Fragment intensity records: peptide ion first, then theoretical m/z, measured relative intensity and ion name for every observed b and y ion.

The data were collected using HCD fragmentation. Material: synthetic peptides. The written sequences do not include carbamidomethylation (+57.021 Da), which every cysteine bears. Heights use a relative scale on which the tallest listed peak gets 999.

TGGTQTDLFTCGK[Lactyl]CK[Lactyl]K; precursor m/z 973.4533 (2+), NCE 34
m/z 147.113 intensidad 525 = y1
m/z 159.076 intensidad 999 = b2
m/z 216.098 intensidad 798 = b3
m/z 317.146 intensidad 622 = b4
m/z 347.229 intensidad 951 = y2
m/z 445.204 intensidad 423 = b5
m/z 661.279 intensidad 510 = b7
m/z 764.397 intensidad 519 = y5
m/z 774.363 intensidad 230 = b8
m/z 1400.655 intensidad 885 = y10
m/z 1439.647 intensidad 208 = b13

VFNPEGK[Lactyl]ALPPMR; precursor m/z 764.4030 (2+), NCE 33
m/z 175.119 intensidad 351 = y1
m/z 247.144 intensidad 348 = b2
m/z 361.187 intensidad 68 = b3
m/z 403.212 intensidad 64 = y3
m/z 500.265 intensidad 999 = y4
m/z 584.313 intensidad 225 = y10++
m/z 613.349 intensidad 167 = y5
m/z 684.386 intensidad 268 = y6
m/z 884.502 intensidad 72 = y7
m/z 941.524 intensidad 415 = y8
m/z 1070.566 intensidad 132 = y9
m/z 1167.619 intensidad 820 = y10

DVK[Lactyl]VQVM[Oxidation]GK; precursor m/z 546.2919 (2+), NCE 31
m/z 147.113 intensidad 58 = y1
m/z 204.134 intensidad 267 = y2
m/z 215.103 intensidad 405 = b2
m/z 289.652 intensidad 7 = y5++
m/z 351.170 intensidad 300 = y3
m/z 415.219 intensidad 705 = b3
m/z 439.244 intensidad 541 = y7++
m/z 444.728 intensidad 8 = b7++
m/z 450.238 intensidad 330 = y4
m/z 488.778 intensidad 26 = y8++
m/z 578.297 intensidad 558 = y5
m/z 642.346 intensidad 64 = b5
m/z 677.365 intensidad 999 = y6
m/z 877.481 intensidad 552 = y7
m/z 888.450 intensidad 2 = b7

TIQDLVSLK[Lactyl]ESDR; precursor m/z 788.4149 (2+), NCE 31
m/z 175.119 intensidad 816 = y1
m/z 215.139 intensidad 327 = b2
m/z 290.146 intensidad 27 = y2
m/z 343.198 intensidad 107 = b3
m/z 377.178 intensidad 41 = y3
m/z 453.730 intensidad 10 = y7++
m/z 458.225 intensidad 304 = b4
m/z 503.264 intensidad 22 = y8++
m/z 506.221 intensidad 127 = y4
m/z 571.309 intensidad 117 = b5
m/z 617.320 intensidad 16 = y10++
m/z 670.377 intensidad 20 = b6
m/z 701.359 intensidad 9 = b12++
m/z 706.337 intensidad 381 = y5
m/z 819.421 intensidad 120 = y6
m/z 906.453 intensidad 999 = y7
m/z 1005.521 intensidad 330 = y8
m/z 1070.609 intensidad 8 = b9
m/z 1118.605 intensidad 161 = y9
m/z 1233.632 intensidad 238 = y10
m/z 1286.684 intensidad 15 = b11
m/z 1361.691 intensidad 278 = y11

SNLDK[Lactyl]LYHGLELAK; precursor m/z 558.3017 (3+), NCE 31
m/z 147.113 intensidad 512 = y1
m/z 202.082 intensidad 999 = b2
m/z 218.150 intensidad 245 = y2
m/z 315.166 intensidad 97 = b3
m/z 315.695 intensidad 8 = y6++
m/z 331.234 intensidad 131 = y3
m/z 384.224 intensidad 146 = y7++
m/z 430.193 intensidad 10 = b4
m/z 465.756 intensidad 150 = y8++
m/z 522.261 intensidad 2 = b8++
m/z 522.298 intensidad 143 = y9++
m/z 573.361 intensidad 29 = y5
m/z 622.356 intensidad 469 = y10++
m/z 630.382 intensidad 374 = y6
m/z 679.869 intensidad 422 = y11++
m/z 736.411 intensidad 251 = y12++
m/z 767.441 intensidad 239 = y7
m/z 793.433 intensidad 3 = y13++
m/z 930.504 intensidad 261 = y8
m/z 1043.588 intensidad 107 = y9
m/z 1213.621 intensidad 20 = b10
m/z 1243.704 intensidad 9 = y10
m/z 1358.731 intensidad 4 = y11